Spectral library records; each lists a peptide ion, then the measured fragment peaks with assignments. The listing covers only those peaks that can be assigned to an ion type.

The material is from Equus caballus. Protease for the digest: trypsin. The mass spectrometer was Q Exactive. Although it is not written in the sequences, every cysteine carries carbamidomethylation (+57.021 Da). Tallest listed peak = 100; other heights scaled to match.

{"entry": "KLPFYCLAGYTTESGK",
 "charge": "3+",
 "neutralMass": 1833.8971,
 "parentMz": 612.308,
 "m_z": [130.086,133.043,136.076,147.113,204.134,217.134,245.129,291.166,402.198,408.192,420.209,486.308,521.256,568.222,622.305,649.372,681.307,842.388,913.428],
 "relInt": [22,25,100,23,15,20,28,40,10,21,13,11,20,15,27,8,8,29,13],
 "label": ["y1-NH3","imm. C(cam)","imm. Y","y1","y2","internal PF-CO","internal PF","y3","y4-H2O","internal PFY","y4","b4","y5","internal PFYC","y6","b5","internal PFYCL","y8","y9"]}
Conf.: very high, 99%